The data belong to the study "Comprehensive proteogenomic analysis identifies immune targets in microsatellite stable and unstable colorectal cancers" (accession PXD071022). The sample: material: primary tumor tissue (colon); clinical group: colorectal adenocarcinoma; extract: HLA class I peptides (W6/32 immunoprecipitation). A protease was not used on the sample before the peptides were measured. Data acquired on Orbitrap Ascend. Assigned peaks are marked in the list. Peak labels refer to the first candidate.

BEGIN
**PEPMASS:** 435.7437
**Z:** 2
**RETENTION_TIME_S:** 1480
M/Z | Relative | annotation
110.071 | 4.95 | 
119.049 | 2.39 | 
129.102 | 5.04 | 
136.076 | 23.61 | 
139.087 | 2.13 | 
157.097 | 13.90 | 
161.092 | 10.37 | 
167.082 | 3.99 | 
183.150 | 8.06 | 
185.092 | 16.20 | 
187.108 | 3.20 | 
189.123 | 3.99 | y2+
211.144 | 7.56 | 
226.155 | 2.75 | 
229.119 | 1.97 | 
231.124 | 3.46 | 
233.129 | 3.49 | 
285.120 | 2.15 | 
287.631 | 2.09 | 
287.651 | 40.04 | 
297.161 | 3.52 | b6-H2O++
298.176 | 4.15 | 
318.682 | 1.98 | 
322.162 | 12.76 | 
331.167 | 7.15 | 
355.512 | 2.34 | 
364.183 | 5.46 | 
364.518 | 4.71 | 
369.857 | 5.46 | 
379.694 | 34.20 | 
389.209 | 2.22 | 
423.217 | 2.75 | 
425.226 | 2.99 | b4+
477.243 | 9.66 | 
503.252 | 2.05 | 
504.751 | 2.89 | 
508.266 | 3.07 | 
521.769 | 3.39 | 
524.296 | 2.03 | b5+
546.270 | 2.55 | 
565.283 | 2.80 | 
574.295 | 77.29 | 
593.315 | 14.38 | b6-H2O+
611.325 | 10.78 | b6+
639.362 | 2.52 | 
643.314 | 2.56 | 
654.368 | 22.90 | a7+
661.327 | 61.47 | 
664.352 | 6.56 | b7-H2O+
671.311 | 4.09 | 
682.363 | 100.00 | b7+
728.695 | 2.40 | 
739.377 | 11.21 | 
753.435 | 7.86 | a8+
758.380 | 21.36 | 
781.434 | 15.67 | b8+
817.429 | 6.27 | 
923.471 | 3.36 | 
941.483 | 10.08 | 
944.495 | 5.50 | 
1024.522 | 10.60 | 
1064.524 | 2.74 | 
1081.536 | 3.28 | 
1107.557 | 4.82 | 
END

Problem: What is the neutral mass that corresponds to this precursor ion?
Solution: Taking the proton mass 1.00728 off the m/z and then multiplying by 2 gives 869.473 Da.

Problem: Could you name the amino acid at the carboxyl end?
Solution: Residue: alanine (A).

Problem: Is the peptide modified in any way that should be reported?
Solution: No, none.

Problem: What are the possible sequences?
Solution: RPNGVSAVA, secure, 99%

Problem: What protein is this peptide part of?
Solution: Splicing factor C9orf78 (C9orf78, Q9NZ63), residues 43 to 51.